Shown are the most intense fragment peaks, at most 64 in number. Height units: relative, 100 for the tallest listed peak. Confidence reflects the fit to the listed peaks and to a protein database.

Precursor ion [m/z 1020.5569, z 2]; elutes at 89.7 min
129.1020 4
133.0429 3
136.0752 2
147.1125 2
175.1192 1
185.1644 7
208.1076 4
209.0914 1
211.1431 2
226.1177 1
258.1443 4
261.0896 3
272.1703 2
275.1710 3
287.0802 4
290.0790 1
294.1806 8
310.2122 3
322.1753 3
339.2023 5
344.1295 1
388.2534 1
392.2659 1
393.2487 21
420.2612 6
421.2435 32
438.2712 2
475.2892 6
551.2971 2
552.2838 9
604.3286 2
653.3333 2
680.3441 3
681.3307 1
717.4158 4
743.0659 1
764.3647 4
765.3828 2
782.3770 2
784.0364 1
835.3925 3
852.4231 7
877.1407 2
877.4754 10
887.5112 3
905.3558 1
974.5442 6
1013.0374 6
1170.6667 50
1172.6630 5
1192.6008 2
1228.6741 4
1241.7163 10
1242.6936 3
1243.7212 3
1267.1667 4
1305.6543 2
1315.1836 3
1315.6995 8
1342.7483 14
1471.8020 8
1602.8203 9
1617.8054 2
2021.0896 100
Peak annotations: 1170.67 y11+, 421.24 b4-NH3+, 1342.75 y13+, 1241.72 y12+, 552.28 b5-NH3+, 1602.82 y15+, 1471.80 y14+, 852.42 b8-H2O+, 475.29 y4+, 420.26 b4-H2O+, 974.54 y9+, 339.20 b3+, 258.14 y2-NH3+, 717.42 y6+, 129.10 y1-H2O+, 208.11 b2-H2O+, 261.09 internal ME, 887.51 y8+, 680.34 b6-H2O+, 322.18 b3-NH3+, 275.17 y2+, 310.21 internal PLV, 147.11 y1+, 782.38 b7-NH3+, 604.33 y5+, 211.14 internal PL, 1192.60 b12-H2O+, 438.27 b4+, 551.30 b5-H2O+, 681.33 b6-NH3+, 226.12 b2+, 209.09 b2-NH3+, 388.25 y3+
Putative IDs: {"QPLVMETAPVSGLLESLQK": 0.99}
Calculated monoisotopic mass: 2039.0973 Da
Error: +1.0 ppm
Intensity explained: 50%
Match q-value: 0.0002
Protein: Dynein heavy chain at 62B (Dhc62B, Q7KVA7)
Protein positions: 971-989
Taxon: Drosophila melanogaster
Neutral mass: 2039.099 Da

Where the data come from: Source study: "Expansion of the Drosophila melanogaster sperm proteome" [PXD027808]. The analysed material came from Drosophila melanogaster. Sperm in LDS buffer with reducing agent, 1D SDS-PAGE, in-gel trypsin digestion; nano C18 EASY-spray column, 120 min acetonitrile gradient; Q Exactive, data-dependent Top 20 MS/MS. Sample conditions: strain: w1118; material: sperm from seminal vesicles; time: 7 days old; medium: cornmeal medium. Enzyme used for proteolysis: trypsin. MS/MS acquired on Q Exactive.